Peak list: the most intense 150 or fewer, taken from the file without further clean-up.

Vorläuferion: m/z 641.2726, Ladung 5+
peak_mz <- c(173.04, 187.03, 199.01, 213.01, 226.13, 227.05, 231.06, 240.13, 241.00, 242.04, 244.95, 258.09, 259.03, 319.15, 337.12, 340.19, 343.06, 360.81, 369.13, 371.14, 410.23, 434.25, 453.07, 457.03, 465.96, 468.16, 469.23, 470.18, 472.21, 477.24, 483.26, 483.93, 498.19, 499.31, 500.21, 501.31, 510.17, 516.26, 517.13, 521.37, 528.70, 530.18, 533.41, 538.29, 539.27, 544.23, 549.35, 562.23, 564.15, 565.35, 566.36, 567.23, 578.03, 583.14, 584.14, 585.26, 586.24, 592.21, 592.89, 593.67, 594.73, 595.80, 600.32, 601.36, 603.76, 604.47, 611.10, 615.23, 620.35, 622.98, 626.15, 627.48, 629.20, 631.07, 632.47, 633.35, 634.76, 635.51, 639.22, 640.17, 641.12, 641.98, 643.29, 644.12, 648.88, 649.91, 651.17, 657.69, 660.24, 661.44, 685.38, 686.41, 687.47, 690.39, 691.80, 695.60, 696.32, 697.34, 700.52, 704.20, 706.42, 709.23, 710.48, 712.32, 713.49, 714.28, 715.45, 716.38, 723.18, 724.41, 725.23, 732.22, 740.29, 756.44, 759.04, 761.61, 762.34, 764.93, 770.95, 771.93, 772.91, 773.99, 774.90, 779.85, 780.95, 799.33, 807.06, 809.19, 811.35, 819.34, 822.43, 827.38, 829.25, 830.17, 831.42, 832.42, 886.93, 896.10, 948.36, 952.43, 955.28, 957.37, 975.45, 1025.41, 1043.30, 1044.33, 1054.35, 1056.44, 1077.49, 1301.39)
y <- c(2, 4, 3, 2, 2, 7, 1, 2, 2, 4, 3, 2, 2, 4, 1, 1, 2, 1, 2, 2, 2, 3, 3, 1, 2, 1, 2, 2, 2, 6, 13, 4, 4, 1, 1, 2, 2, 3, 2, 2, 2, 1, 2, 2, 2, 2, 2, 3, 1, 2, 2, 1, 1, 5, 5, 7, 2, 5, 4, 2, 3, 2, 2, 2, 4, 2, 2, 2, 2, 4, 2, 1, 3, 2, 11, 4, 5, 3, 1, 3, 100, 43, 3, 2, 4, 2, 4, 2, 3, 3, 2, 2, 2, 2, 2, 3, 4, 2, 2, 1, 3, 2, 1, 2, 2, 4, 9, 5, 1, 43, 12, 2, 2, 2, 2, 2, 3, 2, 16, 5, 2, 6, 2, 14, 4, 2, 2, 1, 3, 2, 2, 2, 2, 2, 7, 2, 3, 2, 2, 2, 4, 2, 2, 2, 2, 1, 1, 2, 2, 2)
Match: EEKESEDKPEIEDVGS[+79.9663]DEEEEKKDGDK
Estimated confidence: 99%
PTMs: phosphorylation on S16; Chemical formula: C126H201N32O63P; Calculated mass: 3201.3246 Da; Intensity explained: 21%; Cleavages seen: 9 of 26
Assigned peaks: 319.15 [y3] | 434.25 [y4] | 483.26 [y13-H3PO4^3] | 498.19 [b4-H2O] | 499.31 [b4-H2O M+1] | 562.23 [y5] | 585.26 [b5-H2O] | 603.76 [y10^2] | 690.39 [y6] | 714.28 [b6-H2O] | 724.41 [y13-H3PO4^2] | 732.22 [b6] | 770.95 [b13-H2O^2] | 779.85 [b13^2] | 831.42 [y15-H3PO4^2] | 975.45 [b8] | 1077.49 [y9]

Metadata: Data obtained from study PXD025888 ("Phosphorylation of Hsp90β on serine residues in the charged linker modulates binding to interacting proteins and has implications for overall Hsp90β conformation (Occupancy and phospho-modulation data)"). This one is from Homo sapiens. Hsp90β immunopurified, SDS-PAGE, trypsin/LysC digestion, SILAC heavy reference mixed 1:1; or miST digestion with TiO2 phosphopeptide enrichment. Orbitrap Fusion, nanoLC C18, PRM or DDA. Source instrument: Orbitrap Fusion. The fragment scans are low resolution (about ±0.5 m/z).